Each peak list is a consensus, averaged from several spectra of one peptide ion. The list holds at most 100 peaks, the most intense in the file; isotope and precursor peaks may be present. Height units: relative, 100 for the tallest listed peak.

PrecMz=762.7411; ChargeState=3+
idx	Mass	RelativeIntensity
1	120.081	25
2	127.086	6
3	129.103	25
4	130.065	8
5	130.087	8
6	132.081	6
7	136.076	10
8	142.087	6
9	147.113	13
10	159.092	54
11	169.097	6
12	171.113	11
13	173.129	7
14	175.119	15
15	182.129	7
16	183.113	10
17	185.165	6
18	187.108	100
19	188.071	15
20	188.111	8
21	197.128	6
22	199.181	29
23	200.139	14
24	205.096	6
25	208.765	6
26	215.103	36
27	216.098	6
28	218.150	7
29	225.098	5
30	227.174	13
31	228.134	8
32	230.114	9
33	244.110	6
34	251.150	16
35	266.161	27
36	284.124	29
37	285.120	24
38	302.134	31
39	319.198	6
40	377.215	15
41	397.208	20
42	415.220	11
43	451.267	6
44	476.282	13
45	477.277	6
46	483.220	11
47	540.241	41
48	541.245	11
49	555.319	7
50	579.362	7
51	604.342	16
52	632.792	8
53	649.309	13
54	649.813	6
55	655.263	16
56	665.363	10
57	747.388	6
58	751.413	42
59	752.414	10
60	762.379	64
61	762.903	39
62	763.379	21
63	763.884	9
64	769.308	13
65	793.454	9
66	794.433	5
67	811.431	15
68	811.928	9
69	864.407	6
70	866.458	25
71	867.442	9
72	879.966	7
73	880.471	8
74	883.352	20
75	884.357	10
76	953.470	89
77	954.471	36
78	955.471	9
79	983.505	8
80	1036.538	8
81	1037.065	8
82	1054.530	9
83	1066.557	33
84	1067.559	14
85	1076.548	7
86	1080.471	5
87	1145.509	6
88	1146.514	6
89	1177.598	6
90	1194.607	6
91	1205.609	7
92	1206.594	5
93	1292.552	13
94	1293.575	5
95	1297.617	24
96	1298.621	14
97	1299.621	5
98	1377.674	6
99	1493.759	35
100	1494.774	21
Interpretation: DVSLLHKPTTQISDFQVTTR (0.99)
Mods: none; Molecular formula: C100H164N28O33; Calculated mass: 2285.2016 Da; Explained intensity: 52%; Order not fixed by the main ion series: D1-V2, P8-T10, S13-D14
Fragment assignments: immonium F = 120.081 | y1 = 175.119 | a2 = 187.108 | a2 isotope = 188.111 | int LL-CO = 199.181 | int QV-CO = 200.139 | b2 = 215.103 | int LL = 227.174 | int QV = 228.134 | int TQ = 230.114 | int LH = 251.150 | int HK = 266.161 | b3-H2O = 284.124 | b3 = 302.134 | y3 = 377.215 | b4-H2O = 397.208 | b4 = 415.220 | int SLLH = 451.267 | y4 = 476.282 | y4 isotope = 477.277 | y5 = 604.342 | b6 = 665.363 | y13 2+ = 747.388 | y6 = 751.413 | y6 isotope = 752.414 | b7 = 793.454 | y14 2+ = 811.431 | y14 2+ isotope = 811.928 | y15 2+ = 879.966 | y15 2+ isotope = 880.471 | y8 = 953.470 | y8 isotope = 954.471 | y8 2nd isotope = 955.471 | y9 = 1066.557 | y9 isotope = 1067.559 | y10-NH3 = 1177.598 | y10 = 1194.607 | y13 = 1493.759 | y13 isotope = 1494.774

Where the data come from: The biological source of the sample is Escherichia coli. Precursor fragmentation: HCD.